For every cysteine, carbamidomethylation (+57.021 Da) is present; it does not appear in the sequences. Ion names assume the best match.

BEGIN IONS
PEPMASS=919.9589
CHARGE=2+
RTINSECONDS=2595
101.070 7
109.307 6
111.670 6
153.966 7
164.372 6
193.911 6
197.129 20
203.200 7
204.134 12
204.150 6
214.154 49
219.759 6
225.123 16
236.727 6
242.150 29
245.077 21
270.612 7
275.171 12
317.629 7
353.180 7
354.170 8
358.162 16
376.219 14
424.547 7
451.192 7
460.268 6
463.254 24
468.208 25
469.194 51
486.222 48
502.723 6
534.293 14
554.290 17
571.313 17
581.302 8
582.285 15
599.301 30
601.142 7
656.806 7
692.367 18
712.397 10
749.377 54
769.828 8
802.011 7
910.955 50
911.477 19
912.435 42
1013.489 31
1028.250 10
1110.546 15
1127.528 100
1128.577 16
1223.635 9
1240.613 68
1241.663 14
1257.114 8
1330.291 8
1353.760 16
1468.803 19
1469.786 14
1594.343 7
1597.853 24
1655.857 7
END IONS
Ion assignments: 204.134 is y2, 275.171 is y3, 376.219 is y4, 463.254 is y5, 534.293 is y6, 692.367 is y8, 749.377 is y9, 912.435 is y10, 1013.489 is y11, 1127.528 is y12, 1240.613 is y13, 242.150 is b2, 486.222 is b4, 599.301 is b5, 712.397 is b6, 225.123 is b2-NH3, 353.180 is b3-H2O, 354.170 is b3-NH3, 468.208 is b4-H2O, 469.194 is b4-NH3, 582.285 is b5-NH3, 101.070 is a1, 214.154 is a2, 910.955 is precursor-H2O++, 245.077 is internal ED, 358.162 is internal LED
Best candidate: QLEDIINTYGSAASTAGK 99%
PTMs: none
Elemental formula: C78H127N21O30
Theoretical neutral mass: 1837.9058 Da
Mass error: -1.4 ppm
Cleavages seen: 13 of 17
Protein match: Beta-taxilin (TXLNB, Q8N3L3)
Organism: Homo sapiens
Order not shown by the fragments: Q1-L2, E3-D4, S11-A12, G17-K18

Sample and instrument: Source organism: Homo sapiens. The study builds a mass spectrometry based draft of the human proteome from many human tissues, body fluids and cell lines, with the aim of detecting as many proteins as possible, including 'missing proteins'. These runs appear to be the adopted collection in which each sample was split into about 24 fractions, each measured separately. Proteolysis was carried out with trypsin. The data were collected using HCD fragmentation.